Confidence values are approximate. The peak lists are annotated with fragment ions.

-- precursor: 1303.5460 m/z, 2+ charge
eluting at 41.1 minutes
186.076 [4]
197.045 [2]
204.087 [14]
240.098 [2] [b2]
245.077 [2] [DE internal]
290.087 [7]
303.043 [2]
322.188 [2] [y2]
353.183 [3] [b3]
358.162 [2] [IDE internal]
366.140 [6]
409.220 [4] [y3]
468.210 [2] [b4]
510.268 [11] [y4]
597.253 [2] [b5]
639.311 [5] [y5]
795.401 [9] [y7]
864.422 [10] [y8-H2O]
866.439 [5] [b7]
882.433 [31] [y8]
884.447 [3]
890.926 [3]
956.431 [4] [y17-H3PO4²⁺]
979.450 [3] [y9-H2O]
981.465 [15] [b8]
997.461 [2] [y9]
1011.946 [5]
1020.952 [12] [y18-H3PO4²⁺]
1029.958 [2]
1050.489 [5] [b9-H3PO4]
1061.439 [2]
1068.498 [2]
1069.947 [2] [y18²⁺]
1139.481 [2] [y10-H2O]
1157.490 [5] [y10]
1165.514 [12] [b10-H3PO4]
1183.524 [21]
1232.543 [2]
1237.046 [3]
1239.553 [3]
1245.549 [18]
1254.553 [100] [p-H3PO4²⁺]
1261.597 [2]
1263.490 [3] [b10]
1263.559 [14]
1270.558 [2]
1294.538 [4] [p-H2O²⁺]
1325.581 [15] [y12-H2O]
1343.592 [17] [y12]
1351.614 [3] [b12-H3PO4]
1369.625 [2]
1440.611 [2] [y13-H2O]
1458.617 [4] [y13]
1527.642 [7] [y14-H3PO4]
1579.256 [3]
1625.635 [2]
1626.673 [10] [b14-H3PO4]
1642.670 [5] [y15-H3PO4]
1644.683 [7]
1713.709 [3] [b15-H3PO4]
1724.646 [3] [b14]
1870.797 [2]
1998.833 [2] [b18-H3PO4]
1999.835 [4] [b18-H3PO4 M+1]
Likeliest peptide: (pyro)-QQIDELRDS(ph)DSVC(cam)DSGVETSFR
Match confidence: favoured
Alternatives: (pyro)-QQIDELRDSDSVC(cam)DS(ph)GVETSFR, outside chance; (pyro)-QQIDELRDSDS(ph)VC(cam)DSGVETSFR, outside chance

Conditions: The analysed material came from Homo sapiens. Conditions of this sample: strain: U2OS; material: cells; genotype: stable HA-RelA expression; treatment: etoposide; dose: 50 µM; time: 120 min; medium: DMEM with 10% FBS; extract: anti-HA RelA immunoprecipitation, TiO2 phosphopeptide enrichment. Cleavage enzyme: trypsin. Fragmentation by HCD; spectra measured on Q Exactive HF.